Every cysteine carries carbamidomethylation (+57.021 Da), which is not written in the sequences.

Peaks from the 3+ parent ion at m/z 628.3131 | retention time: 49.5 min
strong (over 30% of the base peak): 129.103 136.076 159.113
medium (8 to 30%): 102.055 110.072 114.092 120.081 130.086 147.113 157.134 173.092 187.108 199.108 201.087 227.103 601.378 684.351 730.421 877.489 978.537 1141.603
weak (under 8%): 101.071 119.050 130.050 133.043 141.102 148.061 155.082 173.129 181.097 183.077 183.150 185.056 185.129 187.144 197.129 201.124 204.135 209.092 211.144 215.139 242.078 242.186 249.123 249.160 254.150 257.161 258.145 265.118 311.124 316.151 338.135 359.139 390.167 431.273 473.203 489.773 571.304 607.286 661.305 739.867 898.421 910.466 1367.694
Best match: SVEAEPEYTFEGLRQK, very high, 99%
Calculated monoisotopic mass: 1881.9109 Da; Mass error: +3.5 ppm; Backbone bonds with an ion: 10 of 15; Species: Mus musculus; Precursor neutral mass: 1881.917 Da; Termini: one end was not made by the enzyme; Order taken from the database: S1-V2, A4-E5, P6-E7, G12-L13, R14-Q15
Assignments: 159.113 a(2), 136.076 imm Y, 129.103 y(1)-H2O, 227.103 EP internal, 187.108 b(2), 684.351 y(11)^2+, 120.081 imm F, 199.108 EP-CO internal, 102.055 imm E, 978.537 y(8), 601.378 y(5), 877.489 y(7), 130.086 y(1)-NH3, 1141.603 y(9), 201.087 EA internal, 147.113 y(1), 173.092 EA-CO internal, 730.421 y(6), 1367.694 y(11), 183.077 EA-H2O internal, 390.167 PEY internal, 258.145 y(2)-NH3, 209.092 EP-H2O internal, 316.151 b(3), 571.304 y(9)^2+, 101.071 imm Q, 739.867 y(12)-H2O^2+, 265.118 YT internal, 257.161 y(2)-H2O, 249.123 TF internal, 431.273 y(3), 489.773 y(8)^2+

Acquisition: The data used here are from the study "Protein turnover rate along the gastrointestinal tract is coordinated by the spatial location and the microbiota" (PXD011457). The origin of the sample is Mus musculus. Conditions of this sample: fraction: SAX fraction pH 3. Digest: trypsin. Fragmentation | HCD.